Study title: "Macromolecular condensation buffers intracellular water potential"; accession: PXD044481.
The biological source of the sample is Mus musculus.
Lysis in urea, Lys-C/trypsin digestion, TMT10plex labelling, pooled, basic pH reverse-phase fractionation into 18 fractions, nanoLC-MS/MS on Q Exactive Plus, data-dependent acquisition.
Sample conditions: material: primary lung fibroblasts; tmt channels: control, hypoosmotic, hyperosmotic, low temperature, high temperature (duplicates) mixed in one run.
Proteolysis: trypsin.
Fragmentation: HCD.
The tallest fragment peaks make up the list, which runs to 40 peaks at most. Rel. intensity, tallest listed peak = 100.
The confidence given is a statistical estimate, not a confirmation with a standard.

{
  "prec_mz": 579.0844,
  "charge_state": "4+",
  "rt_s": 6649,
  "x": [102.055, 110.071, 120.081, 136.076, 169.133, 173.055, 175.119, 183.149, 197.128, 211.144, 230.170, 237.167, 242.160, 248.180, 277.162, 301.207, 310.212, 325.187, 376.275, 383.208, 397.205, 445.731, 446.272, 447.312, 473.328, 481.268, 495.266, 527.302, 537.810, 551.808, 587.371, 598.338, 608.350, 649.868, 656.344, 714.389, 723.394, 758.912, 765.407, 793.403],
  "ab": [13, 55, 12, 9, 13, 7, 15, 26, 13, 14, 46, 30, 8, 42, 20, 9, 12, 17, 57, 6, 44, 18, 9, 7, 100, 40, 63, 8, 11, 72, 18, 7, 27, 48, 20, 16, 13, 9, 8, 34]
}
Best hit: [+229.1629]-APEEHPVLLTEAPLNPK[+229.1629]
Conf.: confident, 99%
Other candidates: none found
Mods: a TMT 6/10/11-plex tag on the N-terminus and a TMT 6/10/11-plex tag on K17
Explained intensity: 81%
Bonds covered: 13 of 16
Assigned peaks:
102.055	immonium E
110.071	immonium H
169.133	int PV-CO
183.149	int PL-CO
197.128	int PV
211.144	int PL
230.170	cleaved tag
237.167	y2 2+
301.207	b1
310.212	int PVL
325.187	int PLN
376.275	y1
397.205	b5 2+
445.731	b6 2+
473.328	y2
495.266	b7 2+
527.302	b3
551.808	b8 2+
587.371	y3
608.350	b9 2+
649.868	b10-H2O 2+
656.344	b4
714.389	b11-H2O 2+
723.394	b11 2+
758.912	b12 2+
765.407	a5
793.403	b5